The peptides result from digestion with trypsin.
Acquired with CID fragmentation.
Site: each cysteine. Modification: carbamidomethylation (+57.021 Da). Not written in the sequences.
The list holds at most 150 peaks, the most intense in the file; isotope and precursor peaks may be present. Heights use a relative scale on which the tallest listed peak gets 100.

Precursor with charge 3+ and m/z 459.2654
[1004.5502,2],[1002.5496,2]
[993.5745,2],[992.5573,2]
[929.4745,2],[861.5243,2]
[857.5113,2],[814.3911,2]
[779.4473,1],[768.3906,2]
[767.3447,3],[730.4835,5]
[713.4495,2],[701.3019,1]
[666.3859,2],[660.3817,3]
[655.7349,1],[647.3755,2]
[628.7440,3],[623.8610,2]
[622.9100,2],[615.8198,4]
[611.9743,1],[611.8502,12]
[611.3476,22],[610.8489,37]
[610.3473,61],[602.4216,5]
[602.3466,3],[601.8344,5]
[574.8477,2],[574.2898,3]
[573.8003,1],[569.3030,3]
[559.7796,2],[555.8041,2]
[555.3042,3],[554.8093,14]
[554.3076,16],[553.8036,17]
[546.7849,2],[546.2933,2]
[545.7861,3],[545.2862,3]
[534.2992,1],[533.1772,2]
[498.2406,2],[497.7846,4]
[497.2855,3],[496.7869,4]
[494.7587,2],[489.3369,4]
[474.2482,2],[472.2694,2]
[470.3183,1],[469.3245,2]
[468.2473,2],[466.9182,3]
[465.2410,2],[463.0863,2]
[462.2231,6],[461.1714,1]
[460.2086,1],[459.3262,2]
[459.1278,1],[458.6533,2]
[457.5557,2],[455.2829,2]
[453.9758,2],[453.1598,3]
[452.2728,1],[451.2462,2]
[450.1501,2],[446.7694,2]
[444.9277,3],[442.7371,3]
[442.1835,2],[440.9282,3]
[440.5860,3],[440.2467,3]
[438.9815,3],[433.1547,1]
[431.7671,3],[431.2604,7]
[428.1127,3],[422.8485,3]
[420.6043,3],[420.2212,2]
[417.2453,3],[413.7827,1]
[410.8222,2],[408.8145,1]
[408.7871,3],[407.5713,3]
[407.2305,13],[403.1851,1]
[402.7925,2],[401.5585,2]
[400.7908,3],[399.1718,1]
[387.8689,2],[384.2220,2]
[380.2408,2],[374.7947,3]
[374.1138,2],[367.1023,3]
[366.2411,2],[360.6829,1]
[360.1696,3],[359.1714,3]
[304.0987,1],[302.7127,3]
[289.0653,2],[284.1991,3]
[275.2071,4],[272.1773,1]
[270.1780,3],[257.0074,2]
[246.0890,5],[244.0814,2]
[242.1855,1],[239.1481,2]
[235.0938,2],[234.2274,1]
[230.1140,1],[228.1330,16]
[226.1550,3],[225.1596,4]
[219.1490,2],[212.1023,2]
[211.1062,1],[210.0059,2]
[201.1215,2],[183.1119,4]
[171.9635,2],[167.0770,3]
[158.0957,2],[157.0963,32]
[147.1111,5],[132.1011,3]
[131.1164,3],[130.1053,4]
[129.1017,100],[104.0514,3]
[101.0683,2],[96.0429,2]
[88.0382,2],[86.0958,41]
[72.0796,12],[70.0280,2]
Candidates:
  GVLNMMQITIKK (99%)
Formula: C60H110N16O16S2
Theoretical neutral mass: 1374.7727 Da
Mass error: +1.2 ppm
Intensity explained: 65%
Backbone bonds with an ion: 9 of 11
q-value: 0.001
Marked peaks: 72.08: imm. V, 86.10: imm. L/I, 104.05: imm. M, 129.10: a2, 130.11: a2 13C, 147.11: y1, 157.10: b2, 228.13: int LN, 242.19: a3, 246.09: int NM, 270.18: b3, 275.21: y2, 359.17: int LNM, 384.22: b4, 407.23: y10³⁺, 431.26: y7²⁺, 489.34: y4, 496.79: y8²⁺, 497.29: y8²⁺ 13C, 498.24: b5-NH3, 545.29: y9-NH3²⁺, 545.79: y9-NH3²⁺ 13C, 553.80: y9²⁺, 554.31: y9²⁺ 13C, 554.81: y9²⁺ 13C2, 601.83: y10-NH3²⁺, 602.42: y5, 610.35: y10²⁺, 610.85: y10²⁺ 13C, 611.35: y10²⁺ 13C2, 611.85: y10²⁺ 13C3, 713.45: y6-NH3, 730.48: y6, 861.52: y7, 992.56: y8